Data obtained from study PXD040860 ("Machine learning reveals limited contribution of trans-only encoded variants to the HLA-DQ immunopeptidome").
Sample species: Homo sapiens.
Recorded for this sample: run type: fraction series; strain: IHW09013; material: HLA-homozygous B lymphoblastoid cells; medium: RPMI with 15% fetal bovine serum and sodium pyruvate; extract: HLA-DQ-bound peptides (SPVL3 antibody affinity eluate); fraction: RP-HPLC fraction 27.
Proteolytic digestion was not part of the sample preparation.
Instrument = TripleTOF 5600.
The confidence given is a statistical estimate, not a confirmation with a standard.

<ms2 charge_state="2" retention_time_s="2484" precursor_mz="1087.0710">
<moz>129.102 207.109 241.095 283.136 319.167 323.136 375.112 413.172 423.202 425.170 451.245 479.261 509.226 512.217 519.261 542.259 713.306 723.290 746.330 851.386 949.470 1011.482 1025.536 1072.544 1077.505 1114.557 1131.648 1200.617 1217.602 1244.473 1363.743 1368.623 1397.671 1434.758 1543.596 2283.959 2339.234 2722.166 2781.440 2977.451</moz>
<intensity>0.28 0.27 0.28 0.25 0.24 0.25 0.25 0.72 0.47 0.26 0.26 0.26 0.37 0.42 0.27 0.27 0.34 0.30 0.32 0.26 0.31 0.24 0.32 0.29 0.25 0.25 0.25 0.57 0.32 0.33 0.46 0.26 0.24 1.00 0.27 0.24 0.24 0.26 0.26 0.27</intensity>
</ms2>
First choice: INPDEAVAYGAAVQAAILSGDK
Estimated probability: 60%
Alternative assignments: n/a
Observed mass: 2172.127 Da
Annotated peaks: y(3) +GDK 319.167; y(5) +LS 519.261; y(13) 1200.617; y(14) +Y 1363.743; y(15) +A 1434.758; y(1)-H2O 129.102; b(4)-NH3 423.202; internal-PDEA 413.172